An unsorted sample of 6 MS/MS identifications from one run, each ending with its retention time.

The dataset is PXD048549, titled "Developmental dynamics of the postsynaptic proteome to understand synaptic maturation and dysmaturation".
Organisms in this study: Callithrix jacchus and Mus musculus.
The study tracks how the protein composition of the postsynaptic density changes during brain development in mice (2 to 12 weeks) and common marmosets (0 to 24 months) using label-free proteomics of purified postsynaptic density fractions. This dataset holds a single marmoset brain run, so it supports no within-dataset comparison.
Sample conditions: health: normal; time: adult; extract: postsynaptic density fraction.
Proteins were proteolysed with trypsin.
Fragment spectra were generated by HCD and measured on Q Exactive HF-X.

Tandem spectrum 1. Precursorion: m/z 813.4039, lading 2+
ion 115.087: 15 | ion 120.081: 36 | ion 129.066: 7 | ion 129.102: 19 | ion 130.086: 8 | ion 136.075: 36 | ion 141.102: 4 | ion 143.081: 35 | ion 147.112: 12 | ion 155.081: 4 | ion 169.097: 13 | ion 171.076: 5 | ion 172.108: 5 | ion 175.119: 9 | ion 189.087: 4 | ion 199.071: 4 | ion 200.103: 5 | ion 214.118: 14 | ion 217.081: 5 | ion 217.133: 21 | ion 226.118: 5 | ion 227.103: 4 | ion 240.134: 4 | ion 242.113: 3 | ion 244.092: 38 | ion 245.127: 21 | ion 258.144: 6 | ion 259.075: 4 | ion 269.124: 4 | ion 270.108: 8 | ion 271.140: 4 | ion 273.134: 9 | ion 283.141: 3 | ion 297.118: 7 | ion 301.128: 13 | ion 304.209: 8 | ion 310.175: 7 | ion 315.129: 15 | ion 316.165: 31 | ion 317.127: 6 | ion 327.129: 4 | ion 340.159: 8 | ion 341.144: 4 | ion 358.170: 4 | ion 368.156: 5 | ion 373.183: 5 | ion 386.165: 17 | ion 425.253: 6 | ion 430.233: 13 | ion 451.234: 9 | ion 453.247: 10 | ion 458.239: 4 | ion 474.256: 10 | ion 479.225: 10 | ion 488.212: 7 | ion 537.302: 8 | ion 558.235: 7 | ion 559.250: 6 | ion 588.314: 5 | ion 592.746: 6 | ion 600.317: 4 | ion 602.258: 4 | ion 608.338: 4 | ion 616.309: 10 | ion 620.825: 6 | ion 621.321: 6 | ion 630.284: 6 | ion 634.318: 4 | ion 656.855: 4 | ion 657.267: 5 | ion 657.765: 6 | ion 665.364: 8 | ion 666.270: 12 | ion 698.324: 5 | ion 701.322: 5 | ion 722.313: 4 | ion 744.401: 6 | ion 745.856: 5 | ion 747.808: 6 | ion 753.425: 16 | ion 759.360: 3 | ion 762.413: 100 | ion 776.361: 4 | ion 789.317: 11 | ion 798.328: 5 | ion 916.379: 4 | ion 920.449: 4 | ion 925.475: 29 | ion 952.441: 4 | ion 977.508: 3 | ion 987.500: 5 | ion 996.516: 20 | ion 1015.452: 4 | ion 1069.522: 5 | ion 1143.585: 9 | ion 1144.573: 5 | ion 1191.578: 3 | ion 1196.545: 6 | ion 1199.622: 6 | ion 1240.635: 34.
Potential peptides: {"AAAGDPFAYPGAGGLYK": "99%"}
Ions assigned: 115.087 = a2+, 120.081 = imm(F), 129.066 = internal AG, 129.102 = y1-H2O+, 130.086 = y1-NH3+, 136.075 = imm(Y), 143.081 = b2+, 147.112 = y1+, 155.081 = internal PG, 200.103 = internal AAG, 214.118 = b3+, 217.133 = internal PF-CO, 226.118 = internal PGA, 244.092 = internal AGD, 245.127 = internal PF, 270.108 = internal GDP, 271.140 = b4+, 283.141 = internal PGAG, 310.175 = y2+, 315.129 = internal AAGD, 316.165 = internal PFA, 340.159 = internal PGAGG, 341.144 = internal AGDP, 358.170 = a5+, 368.156 = b5-H2O+, 386.165 = b5+, 453.247 = internal PGAGGL, 479.225 = internal PFAY, 537.302 = y5+, 608.338 = y6+, 620.825 = y12++, 621.321 = y12++ isotope, 630.284 = b7+, 665.364 = y7+, 698.324 = y14-NH3++, 701.322 = b8+, 762.413 = y8+, 925.475 = y9+, 996.516 = y10+, 1143.585 = y11+, 1240.635 = y12+
Recorded at 201.6 min

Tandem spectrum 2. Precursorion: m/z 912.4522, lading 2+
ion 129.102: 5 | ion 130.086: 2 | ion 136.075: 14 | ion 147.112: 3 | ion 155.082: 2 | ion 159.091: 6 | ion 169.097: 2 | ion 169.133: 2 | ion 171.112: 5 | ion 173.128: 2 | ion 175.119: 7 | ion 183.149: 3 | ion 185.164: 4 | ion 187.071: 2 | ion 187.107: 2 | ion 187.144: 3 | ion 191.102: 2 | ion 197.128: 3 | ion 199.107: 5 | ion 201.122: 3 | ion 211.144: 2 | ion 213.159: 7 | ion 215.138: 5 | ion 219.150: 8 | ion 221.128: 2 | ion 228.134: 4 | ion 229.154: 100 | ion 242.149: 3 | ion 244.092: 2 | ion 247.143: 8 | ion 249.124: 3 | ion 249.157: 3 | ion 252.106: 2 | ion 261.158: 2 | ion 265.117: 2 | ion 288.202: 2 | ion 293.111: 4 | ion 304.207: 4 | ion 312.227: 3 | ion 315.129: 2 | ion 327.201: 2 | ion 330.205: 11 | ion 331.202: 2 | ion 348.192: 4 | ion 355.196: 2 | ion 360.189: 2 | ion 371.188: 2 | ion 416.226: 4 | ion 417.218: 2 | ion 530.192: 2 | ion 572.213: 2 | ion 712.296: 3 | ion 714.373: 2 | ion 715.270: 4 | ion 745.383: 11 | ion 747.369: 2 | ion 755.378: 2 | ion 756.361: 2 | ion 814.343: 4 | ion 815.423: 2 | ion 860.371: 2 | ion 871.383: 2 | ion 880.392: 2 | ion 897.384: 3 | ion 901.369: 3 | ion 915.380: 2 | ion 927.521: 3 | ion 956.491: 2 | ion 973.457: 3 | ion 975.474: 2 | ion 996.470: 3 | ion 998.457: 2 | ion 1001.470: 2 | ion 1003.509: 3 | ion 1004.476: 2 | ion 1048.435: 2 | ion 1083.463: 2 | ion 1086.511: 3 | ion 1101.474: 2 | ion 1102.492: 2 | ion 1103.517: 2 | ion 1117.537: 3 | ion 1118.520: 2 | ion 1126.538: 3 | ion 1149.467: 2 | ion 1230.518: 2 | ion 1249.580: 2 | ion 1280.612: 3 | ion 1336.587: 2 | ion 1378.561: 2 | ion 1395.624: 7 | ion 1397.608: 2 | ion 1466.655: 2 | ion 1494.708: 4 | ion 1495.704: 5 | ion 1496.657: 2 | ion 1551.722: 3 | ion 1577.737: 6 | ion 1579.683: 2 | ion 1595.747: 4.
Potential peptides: {"VFTFSVGQHNYDVTPL": "99%"}
Ions assigned: 136.075 = imm(Y), 169.097 = internal SV-H2O, 171.112 = internal TP-CO, 173.128 = internal VT-CO, 187.107 = internal SV, 199.107 = internal TP, 201.122 = internal VT, 211.144 = y2-H2O+, 219.150 = a2+, 221.128 = internal FT-CO, 229.154 = y2+, 247.143 = b2+, 249.124 = internal FT, 330.205 = y3+, 348.192 = b3+, 1003.509 = b9+, 1086.511 = y9+, 1117.537 = b10+, 1126.538 = y10-NH3+, 1280.612 = b11+, 1395.624 = b12+, 1494.708 = b13+, 1495.704 = b13+ isotope, 1577.737 = y14+, 1595.747 = b14+
Recorded at 215.8 min

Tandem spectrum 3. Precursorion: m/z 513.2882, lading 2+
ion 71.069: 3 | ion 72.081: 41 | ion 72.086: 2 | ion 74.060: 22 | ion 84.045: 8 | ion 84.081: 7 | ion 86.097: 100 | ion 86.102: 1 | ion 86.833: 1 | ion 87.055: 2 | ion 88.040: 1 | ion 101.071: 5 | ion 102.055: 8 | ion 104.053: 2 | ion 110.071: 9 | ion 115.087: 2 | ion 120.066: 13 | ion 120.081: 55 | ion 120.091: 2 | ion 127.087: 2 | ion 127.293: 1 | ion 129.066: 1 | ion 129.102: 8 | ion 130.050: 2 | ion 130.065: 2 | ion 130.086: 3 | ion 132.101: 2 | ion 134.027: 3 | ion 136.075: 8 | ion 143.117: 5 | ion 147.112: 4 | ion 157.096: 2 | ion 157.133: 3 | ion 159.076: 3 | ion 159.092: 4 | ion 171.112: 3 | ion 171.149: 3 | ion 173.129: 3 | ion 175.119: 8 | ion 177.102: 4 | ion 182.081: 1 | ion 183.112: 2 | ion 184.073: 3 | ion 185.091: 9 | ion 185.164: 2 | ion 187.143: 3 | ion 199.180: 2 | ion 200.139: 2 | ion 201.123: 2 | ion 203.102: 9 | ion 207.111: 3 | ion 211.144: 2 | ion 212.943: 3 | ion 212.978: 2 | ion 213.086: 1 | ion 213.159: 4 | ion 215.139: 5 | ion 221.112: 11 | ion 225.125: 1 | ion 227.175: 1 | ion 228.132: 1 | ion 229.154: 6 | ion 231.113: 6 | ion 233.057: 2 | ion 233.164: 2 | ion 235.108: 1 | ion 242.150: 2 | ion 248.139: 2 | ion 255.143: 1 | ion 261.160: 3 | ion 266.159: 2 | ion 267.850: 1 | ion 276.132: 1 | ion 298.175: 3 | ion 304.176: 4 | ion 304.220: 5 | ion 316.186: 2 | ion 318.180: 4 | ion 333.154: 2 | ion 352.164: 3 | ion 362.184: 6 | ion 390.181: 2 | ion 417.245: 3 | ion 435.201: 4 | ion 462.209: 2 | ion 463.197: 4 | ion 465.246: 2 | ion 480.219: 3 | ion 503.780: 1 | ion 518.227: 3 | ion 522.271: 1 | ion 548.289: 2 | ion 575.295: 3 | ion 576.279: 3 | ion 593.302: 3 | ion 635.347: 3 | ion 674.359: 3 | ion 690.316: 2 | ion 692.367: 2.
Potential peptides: {"QFGFIVLTT": "99%"}
Ions assigned: 72.081 = imm(V), 74.060 = imm(T), 84.045 = imm(Q-NH3), 86.097 = imm(L/I), 101.071 = a1+, 102.055 = y1-H2O+, 120.066 = y1+, 120.081 = imm(F), 185.164 = internal IV-CO, 187.143 = internal LT-CO, 203.102 = y2-H2O+, 213.159 = internal IV, 215.139 = internal LT, 221.112 = y2+, 248.139 = a2+, 276.132 = b2+, 316.186 = y3-H2O+, 318.180 = internal GFI, 333.154 = b3+, 352.164 = internal FGF, 417.245 = internal GFIV, 462.209 = b4-H2O+, 463.197 = b4-NH3+, 465.246 = internal FGFI, 480.219 = b4+, 575.295 = b5-H2O+, 576.279 = b5-NH3+, 593.302 = b5+, 674.359 = b6-H2O+, 692.367 = b6+
Recorded at 223.4 min

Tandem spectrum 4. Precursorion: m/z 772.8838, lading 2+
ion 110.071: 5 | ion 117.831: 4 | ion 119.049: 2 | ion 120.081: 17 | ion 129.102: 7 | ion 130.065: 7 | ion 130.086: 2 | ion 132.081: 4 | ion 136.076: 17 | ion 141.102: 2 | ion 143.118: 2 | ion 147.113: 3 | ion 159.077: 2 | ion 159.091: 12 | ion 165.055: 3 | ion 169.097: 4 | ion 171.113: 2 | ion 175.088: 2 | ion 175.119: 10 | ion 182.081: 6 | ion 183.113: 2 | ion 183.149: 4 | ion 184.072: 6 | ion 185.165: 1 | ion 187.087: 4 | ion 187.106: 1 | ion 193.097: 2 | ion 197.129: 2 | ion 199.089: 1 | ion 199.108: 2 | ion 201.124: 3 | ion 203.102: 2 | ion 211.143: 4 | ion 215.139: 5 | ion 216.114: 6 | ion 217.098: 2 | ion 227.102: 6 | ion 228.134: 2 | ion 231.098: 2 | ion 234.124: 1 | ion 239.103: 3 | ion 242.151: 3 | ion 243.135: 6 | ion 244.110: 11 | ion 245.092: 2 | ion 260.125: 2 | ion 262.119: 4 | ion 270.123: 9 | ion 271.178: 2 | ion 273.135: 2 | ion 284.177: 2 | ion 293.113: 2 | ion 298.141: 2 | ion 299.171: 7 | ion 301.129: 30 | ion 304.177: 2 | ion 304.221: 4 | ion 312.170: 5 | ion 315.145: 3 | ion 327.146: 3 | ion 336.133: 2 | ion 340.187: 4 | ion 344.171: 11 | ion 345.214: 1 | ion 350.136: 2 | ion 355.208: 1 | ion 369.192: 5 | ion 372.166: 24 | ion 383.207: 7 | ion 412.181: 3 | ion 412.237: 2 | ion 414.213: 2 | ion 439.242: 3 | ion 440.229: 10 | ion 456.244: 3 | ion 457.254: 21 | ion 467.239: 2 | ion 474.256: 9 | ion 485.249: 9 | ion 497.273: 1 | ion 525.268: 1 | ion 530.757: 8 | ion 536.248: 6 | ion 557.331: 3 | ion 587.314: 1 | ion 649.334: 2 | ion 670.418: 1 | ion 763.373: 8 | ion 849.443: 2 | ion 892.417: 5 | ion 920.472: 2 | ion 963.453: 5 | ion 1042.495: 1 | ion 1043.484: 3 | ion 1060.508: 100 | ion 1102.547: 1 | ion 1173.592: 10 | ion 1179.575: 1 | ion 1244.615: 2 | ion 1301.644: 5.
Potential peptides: {"GWGALPAENISLC[+58.0055]R": "99%"}
Ions assigned: 141.102 = internal PA-CO, 159.091 = imm(W), 169.097 = internal PA, 175.119 = y1+, 183.113 = internal IS-H2O, 183.149 = internal LP-CO, 201.124 = internal IS, 211.143 = internal LP, 216.114 = a2+, 228.134 = internal NI, 242.151 = internal GAL, 244.110 = b2+, 273.135 = a3+, 298.141 = internal PAE, 301.129 = b3+, 315.145 = internal WGA, 336.133 = y2+, 344.171 = a4+, 372.166 = b4+, 412.181 = internal PAEN, 457.254 = a5+, 467.239 = b5-H2O+, 485.249 = b5+, 525.268 = internal PAENI, 530.757 = y9++, 536.248 = y4+, 649.334 = y5+, 763.373 = y6+, 892.417 = y7+, 963.453 = y8+, 1042.495 = y9-H2O+, 1043.484 = y9-NH3+, 1060.508 = y9+, 1173.592 = y10+, 1301.644 = y12+
Recorded at 209.2 min

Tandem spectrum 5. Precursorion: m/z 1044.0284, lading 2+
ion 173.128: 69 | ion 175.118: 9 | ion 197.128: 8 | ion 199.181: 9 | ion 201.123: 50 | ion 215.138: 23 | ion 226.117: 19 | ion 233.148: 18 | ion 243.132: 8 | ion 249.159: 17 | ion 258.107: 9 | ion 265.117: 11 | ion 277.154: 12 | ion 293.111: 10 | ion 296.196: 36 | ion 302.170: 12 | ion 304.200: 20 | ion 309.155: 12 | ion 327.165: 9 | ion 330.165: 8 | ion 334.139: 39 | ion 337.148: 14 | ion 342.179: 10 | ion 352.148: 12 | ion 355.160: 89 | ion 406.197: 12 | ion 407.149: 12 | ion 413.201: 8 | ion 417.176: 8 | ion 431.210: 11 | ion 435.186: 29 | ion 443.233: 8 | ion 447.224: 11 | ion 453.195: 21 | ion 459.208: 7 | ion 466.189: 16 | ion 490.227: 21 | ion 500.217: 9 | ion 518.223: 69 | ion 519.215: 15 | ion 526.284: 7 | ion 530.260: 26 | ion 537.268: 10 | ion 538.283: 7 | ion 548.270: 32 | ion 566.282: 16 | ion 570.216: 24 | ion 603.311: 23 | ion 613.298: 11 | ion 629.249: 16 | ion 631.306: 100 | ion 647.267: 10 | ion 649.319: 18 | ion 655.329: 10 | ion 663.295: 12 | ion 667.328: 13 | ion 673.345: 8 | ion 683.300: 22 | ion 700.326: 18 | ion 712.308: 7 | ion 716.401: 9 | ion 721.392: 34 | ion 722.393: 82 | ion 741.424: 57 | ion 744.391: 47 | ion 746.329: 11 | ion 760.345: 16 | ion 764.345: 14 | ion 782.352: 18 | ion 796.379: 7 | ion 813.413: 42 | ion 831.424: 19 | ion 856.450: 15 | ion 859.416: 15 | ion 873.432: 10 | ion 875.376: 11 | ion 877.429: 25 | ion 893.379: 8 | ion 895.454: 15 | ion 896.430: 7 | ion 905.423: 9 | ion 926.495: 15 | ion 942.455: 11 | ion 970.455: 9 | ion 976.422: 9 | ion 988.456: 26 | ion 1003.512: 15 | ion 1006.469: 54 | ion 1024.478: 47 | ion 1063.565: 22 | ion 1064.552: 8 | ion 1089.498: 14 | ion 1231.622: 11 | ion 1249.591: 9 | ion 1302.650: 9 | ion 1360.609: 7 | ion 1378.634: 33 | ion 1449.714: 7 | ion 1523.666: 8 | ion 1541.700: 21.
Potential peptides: {"TSYTLTDLEPGAEYIISIT": "99%"}
Ions assigned: 215.138 = y2-H2O+, 226.117 = internal PGA, 233.148 = y2+, 258.107 = internal GAE, 302.170 = y3-H2O+, 330.165 = internal LTD, 334.139 = b3-H2O+, 352.148 = b3+, 355.160 = internal EPGA, 406.197 = internal EYI, 431.210 = internal TLTD, 435.186 = b4-H2O+, 453.195 = b4+, 459.208 = internal TDLE, 518.223 = internal PGAEY, 538.283 = a5+, 548.270 = b5-H2O+, 566.282 = b5+, 631.306 = internal PGAEYI, 649.319 = b6-H2O+, 667.328 = b6+, 764.345 = b7-H2O+, 782.352 = b7+, 877.429 = b8-H2O+, 1006.469 = b9-H2O+, 1024.478 = b9+, 1063.565 = y10+, 1249.591 = b12+, 1360.609 = b13-H2O+, 1378.634 = b13+, 1523.666 = b14-H2O+, 1541.700 = b14+
Recorded at 226.8 min

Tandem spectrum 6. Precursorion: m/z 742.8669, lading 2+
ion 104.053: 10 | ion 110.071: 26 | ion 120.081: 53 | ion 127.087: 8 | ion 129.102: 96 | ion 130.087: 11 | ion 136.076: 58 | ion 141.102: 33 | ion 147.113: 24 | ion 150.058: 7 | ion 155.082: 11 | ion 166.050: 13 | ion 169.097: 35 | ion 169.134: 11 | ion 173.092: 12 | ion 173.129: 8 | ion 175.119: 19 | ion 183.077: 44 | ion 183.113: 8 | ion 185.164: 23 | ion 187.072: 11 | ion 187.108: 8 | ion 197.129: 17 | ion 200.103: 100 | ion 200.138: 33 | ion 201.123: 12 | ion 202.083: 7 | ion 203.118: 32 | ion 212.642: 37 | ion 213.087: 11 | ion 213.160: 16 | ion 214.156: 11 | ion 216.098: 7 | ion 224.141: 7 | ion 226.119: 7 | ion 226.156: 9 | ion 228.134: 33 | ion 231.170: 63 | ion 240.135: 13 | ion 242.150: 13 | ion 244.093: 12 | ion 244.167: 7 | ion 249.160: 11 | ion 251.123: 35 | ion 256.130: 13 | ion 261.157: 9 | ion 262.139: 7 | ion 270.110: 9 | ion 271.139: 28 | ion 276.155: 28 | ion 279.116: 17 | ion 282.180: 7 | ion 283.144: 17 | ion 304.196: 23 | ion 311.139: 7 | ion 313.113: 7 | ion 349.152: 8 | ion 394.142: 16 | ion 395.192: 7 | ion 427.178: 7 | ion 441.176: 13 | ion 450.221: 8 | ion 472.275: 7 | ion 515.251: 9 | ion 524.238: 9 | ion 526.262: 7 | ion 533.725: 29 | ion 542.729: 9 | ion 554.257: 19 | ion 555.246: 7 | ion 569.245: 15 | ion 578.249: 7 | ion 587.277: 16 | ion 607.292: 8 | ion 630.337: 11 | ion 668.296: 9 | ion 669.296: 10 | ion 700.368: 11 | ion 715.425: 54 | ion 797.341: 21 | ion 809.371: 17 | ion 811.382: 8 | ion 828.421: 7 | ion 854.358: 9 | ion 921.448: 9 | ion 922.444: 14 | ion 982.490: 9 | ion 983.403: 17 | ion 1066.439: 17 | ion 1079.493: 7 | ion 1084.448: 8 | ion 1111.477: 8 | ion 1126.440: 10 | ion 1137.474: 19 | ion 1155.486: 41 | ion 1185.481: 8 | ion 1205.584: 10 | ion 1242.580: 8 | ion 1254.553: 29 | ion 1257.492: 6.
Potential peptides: {"SSEHINEGETAVLV": "99%"}
Ions assigned: 110.071 = imm(H), 213.160 = y2-H2O+, 231.170 = y2+, 441.176 = b4+, 526.262 = a5+, 533.725 = b10-H2O++, 542.729 = b10++, 554.257 = b5+, 569.245 = b11-H2O++, 578.249 = b11++, 668.296 = b6+, 797.341 = b7+, 854.358 = b8+, 983.403 = b9+, 1066.439 = b10-H2O+, 1084.448 = b10+, 1137.474 = b11-H2O+, 1155.486 = b11+, 1254.553 = b12+
Recorded at 175.7 min